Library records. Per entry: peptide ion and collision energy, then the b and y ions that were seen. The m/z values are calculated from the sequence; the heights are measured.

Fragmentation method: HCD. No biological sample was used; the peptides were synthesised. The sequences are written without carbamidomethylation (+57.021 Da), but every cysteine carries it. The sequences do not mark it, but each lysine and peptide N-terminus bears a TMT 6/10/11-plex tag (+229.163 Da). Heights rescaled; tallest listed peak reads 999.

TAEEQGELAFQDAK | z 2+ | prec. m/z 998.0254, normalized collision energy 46
331.218, 999 [b1] / 376.276, 440 [y1] / 402.255, 699 [b2] / 447.313, 759 [y2] / 531.298, 939 [b3] /
562.340, 150 [y3] / 660.340, 549 [b4] / 690.398, 60 [y4] / 788.399, 350 [b5] / 837.467, 60 [y5] /
845.420, 320 [b6] / 908.504, 20 [y6] / 974.463, 500 [b7] / 1087.547, 110 [b8] / 1158.584, 50 [b9]

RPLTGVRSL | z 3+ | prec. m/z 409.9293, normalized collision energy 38
132.102, 340 [y1] / 193.639, 410 [b1(2+)] / 219.134, 210 [y2] / 298.708, 40 [b3(2+)] / 349.232, 50 [b4(2+)] /
373.232, 100 [y7(2+)] / 375.235, 120 [y3] / 377.742, 579 [b5(2+)] / 386.271, 130 [b1] / 421.758, 50 [y8(2+)] /
427.276, 470 [b6(2+)] / 474.303, 200 [y4] / 483.324, 260 [b2] / 531.325, 999 [y5] / 632.373, 969 [y6] /
697.456, 40 [b4] / 745.457, 170 [y7] / 754.477, 60 [b5] / 842.509, 420 [y8] / 853.546, 50 [b6]

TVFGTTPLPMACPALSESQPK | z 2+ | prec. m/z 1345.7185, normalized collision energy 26
331.218, 4 [b1] / 376.276, 5 [y1] / 430.286, 11 [b2] / 473.328, 54 [y2] / 577.355, 10 [b3] /
601.387, 4 [y3] / 634.376, 9 [b4] / 688.419, 10 [y4] / 735.424, 13 [b5] / 817.462, 4 [y5] /
822.918, 3 [y13(2+)] / 836.472, 54 [b6] / 904.494, 16 [y6] / 927.986, 3 [y15(2+)] / 978.510, 3 [y16(2+)] /
1017.578, 7 [y7] / 1046.608, 44 [b8] / 1185.668, 16 [y9] / 1274.702, 6 [b10] / 1345.698, 999 [y10] /
1505.769, 9 [b12] / 1644.829, 15 [y13] / 1854.965, 6 [y15] / 1956.013, 3 [y16]

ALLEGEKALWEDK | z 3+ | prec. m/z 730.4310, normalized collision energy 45
301.207, 999 [b1] / 376.276, 899 [y1] / 414.291, 809 [b2] / 491.303, 240 [y2] / 527.375, 350 [b3] /
600.374, 210 [b7(2+)] / 620.345, 240 [y3] / 635.892, 140 [b8(2+)] / 656.418, 320 [b4] / 674.405, 30 [y7(2+)] /
692.434, 70 [b9(2+)] / 713.440, 160 [b5] / 767.438, 30 [y9(2+)] / 785.474, 40 [b10(2+)] / 806.425, 280 [y4] /
831.959, 20 [y10(2+)] / 842.482, 290 [b6] / 888.501, 30 [y11(2+)] / 907.509, 20 [b12(2+)] / 919.509, 130 [y5] /
990.546, 130 [y6] / 1199.740, 60 [b7] / 1270.777, 20 [b8]

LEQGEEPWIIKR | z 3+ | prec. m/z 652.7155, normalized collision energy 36
175.119, 230 [y1] / 266.692, 10 [y2(2+)] / 323.234, 30 [y3(2+)] / 343.254, 150 [b1] / 379.776, 30 [y4(2+)] /
472.297, 180 [b2] / 472.816, 20 [y5(2+)] / 521.342, 999 [y6(2+)] / 532.377, 30 [y2] / 585.863, 210 [y7(2+)] /
600.355, 110 [b3] / 645.461, 80 [y3] / 650.385, 10 [y8(2+)] / 657.377, 120 [b4] / 678.896, 90 [y9(2+)] /
742.925, 150 [y10(2+)] / 786.419, 390 [b5] / 807.446, 240 [y11(2+)] / 891.514, 200 [b11(2+)] / 915.462, 649 [b6] /
944.624, 50 [y5] / 1012.515, 20 [b7] / 1041.677, 200 [y6] / 1170.720, 40 [y7] / 1198.594, 80 [b8] /
1299.762, 10 [y8] / 1311.678, 40 [b9] / 1356.784, 60 [y9] / 1424.762, 20 [b10] / 1484.842, 20 [y10]

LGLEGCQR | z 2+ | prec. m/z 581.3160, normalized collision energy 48
175.119, 999 [y1] / 303.178, 180 [y2] / 343.254, 450 [b1] / 400.276, 879 [b2] / 463.208, 70 [y3] /
513.360, 679 [b3] / 520.230, 619 [y4] / 642.402, 529 [b4] / 649.272, 60 [y5] / 699.424, 300 [b5] /
762.356, 50 [y6] / 819.378, 270 [y7]

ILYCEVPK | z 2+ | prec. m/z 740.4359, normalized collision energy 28
343.254, 490 [b1] / 376.276, 60 [y1] / 456.338, 360 [b2] / 473.328, 999 [y2] / 572.397, 190 [y3] /
619.402, 220 [b3] / 701.440, 80 [y4] / 779.432, 100 [b4] / 861.470, 250 [y5] / 908.475, 310 [b5] /
1007.543, 470 [b6] / 1024.533, 260 [y6] / 1137.618, 270 [y7]

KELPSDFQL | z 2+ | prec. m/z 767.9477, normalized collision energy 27
260.160, 60 [y2] / 407.229, 30 [y3] / 463.807, 30 [b4(2+)] / 507.323, 40 [b5(2+)] / 564.837, 979 [b6(2+)] /
587.428, 30 [b1] / 638.371, 290 [b7(2+)] / 702.400, 999 [b8(2+)] / 706.341, 140 [y6] / 716.471, 80 [b2] /
819.425, 30 [y7] / 829.555, 160 [b3] / 1013.640, 10 [b5] / 1128.667, 50 [b6] / 1275.735, 50 [b7]

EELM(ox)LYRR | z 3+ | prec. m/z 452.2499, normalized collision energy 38
166.114, 20 [y2(2+)] / 175.119, 559 [y1] / 247.645, 50 [y3(2+)] / 304.187, 150 [y4(2+)] / 331.220, 100 [y2] /
359.213, 290 [b1] / 377.705, 10 [y5(2+)] / 434.247, 80 [y6(2+)] / 488.255, 999 [b2] / 494.283, 90 [y3] /
498.768, 10 [y7(2+)] / 590.815, 10 [b7(2+)] / 601.339, 519 [b3] / 607.367, 50 [y4] / 748.375, 40 [b4]